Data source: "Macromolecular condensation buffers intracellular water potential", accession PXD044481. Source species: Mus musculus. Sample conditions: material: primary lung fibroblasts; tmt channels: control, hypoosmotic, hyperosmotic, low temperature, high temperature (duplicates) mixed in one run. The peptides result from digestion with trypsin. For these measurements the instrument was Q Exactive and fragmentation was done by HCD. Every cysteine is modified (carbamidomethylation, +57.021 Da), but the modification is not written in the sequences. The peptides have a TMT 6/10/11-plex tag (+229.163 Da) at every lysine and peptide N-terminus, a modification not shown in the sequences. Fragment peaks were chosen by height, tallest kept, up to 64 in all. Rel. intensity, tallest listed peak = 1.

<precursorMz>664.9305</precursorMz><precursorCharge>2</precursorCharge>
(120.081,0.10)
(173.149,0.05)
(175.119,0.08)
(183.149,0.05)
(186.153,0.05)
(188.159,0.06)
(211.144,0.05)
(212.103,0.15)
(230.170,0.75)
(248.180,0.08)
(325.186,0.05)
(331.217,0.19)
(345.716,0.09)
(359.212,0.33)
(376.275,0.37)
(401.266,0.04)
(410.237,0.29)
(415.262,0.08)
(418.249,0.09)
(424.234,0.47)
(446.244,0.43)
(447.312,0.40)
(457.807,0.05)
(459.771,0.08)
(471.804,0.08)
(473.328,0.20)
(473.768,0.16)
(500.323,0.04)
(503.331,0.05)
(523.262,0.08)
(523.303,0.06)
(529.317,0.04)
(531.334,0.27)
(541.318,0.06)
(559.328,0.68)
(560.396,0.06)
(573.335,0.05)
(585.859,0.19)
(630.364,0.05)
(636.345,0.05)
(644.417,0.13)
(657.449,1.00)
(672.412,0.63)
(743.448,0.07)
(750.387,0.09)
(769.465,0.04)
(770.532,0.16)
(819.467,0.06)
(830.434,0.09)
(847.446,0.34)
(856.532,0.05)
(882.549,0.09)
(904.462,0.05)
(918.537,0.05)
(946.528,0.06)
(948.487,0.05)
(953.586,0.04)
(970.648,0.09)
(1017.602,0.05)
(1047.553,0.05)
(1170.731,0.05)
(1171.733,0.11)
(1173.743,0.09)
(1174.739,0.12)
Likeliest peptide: ESLLPIAK, probability 0.99
Mods: only the fixed ones; Formula: C56[13C]8H111N11[15N]2O16; Calculated mass: 1327.8481 Da; Error: -1.2 ppm; Bond coverage: 7 of 7; Source protein: UTP--glucose-1-phosphate uridylyltransferase (Ugp2, Q91ZJ5); Location: 199-206; Protein's organism: Mus musculus; Neutral mass: 1327.846 Da
Fragment assignments:
- 657.449: y4
- 230.170: tag ion
- 559.328: b3
- 672.412: b4
- 446.244: b2
- 447.312: y2
- 376.275: y1
- 359.212: b1
- 531.334: a3
- 331.217: a1
- 770.532: y5
- 644.417: a4
- 970.648: y7
- 882.549: b6
- 418.249: a2
- 541.318: b3-H2O
- 560.396: y3
- 183.149: LP-CO internal
- 211.144: LP internal
- 769.465: b5
- 953.586: b7
Likely also present: RGFQEVVTPNIFNSR (3+, m/z 665.03): y1 175.119, y4 523.262, y5 636.345, y6 750.387, y7 847.446, b6 946.528, y8 948.487, y9 1047.553